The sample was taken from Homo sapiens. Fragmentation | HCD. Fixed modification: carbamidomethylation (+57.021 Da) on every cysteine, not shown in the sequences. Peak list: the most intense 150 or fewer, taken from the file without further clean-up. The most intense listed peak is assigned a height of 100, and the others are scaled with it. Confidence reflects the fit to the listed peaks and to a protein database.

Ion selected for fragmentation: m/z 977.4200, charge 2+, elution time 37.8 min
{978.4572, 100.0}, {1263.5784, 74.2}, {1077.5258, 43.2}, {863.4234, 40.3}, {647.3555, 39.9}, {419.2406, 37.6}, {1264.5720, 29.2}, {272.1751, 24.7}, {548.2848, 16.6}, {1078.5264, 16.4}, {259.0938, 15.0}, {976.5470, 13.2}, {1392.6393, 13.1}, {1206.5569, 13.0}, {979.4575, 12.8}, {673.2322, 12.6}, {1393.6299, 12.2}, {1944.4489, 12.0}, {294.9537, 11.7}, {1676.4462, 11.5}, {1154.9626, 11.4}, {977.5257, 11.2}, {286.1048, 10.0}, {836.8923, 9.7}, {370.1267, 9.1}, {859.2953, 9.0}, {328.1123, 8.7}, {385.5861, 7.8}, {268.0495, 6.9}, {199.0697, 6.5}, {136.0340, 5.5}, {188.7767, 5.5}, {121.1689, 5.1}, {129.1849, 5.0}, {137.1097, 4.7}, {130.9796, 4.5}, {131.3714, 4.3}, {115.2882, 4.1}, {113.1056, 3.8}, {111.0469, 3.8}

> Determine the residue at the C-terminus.
Arginine, symbol R.

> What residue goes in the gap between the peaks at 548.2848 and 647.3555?
Observed difference: 99.0707. Matching residue: valine (V). Residue mass: 99.0684.

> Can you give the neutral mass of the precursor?
From (m/z − 1.00728) × 2 we get 1952.825 Da.

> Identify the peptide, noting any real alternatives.
#1 SSEEEEGEVDSEVEFPR	secure

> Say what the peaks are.
259.0938 -> int EE; 272.1751 -> y2+; 286.1048 -> b3-H2O+; 419.2406 -> y3+; 548.2848 -> y4+; 647.3555 -> y5+; 673.2322 -> b6-H2O+; 859.2953 -> b8-H2O+; 863.4234 -> y7+; 1077.5258 -> y9+; 1078.5264 -> y9+ isotope; 1206.5569 -> y10+; 1263.5784 -> y11+; 1264.5720 -> y11+ isotope; 1392.6393 -> y12+

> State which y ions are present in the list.
y2, y3, y4, y5, y7, y9, y10, y11 and y12.